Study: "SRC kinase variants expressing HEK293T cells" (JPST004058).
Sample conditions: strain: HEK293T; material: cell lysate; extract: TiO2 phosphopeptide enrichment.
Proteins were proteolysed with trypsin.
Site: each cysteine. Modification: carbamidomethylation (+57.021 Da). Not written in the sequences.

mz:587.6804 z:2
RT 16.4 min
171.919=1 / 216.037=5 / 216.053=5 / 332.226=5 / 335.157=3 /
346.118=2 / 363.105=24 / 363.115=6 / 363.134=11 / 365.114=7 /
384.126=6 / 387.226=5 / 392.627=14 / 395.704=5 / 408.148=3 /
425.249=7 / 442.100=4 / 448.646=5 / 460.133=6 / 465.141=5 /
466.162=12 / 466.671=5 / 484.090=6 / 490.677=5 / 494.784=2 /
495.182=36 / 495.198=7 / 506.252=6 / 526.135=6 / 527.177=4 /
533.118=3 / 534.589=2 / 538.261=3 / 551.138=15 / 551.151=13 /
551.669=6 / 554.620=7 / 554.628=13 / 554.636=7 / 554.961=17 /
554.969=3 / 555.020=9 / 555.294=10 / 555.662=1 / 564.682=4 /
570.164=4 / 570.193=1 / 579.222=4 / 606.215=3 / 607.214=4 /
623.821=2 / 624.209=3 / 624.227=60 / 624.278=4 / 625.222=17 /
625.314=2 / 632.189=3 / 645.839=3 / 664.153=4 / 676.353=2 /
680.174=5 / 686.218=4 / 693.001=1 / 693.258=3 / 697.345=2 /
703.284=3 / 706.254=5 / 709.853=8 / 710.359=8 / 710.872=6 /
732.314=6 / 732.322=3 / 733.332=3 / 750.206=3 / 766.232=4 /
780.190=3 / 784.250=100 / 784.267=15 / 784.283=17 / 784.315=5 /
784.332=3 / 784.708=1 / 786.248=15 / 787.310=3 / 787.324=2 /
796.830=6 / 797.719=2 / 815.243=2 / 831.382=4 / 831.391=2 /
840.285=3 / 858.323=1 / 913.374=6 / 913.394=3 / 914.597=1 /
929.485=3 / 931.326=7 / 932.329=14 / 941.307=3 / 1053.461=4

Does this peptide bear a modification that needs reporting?
Yes. Reportable: phosphorylation on Y1.

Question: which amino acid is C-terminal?
The residue is arginine (R).

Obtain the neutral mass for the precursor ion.
Neutral mass: 1173.346 Da; formula: (m/z − 1.00728) × 2.

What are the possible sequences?
Y(ph)FCECCR (prob. 98%)

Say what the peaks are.
mz,ion
363.115,a2
392.627,y5++
466.162,y6++
495.182,y3
533.118,b3-H2O
551.138,b3
606.215,y4-H2O
624.227,y4
680.174,b4
766.232,y5-H2O
784.250,y5
931.326,y6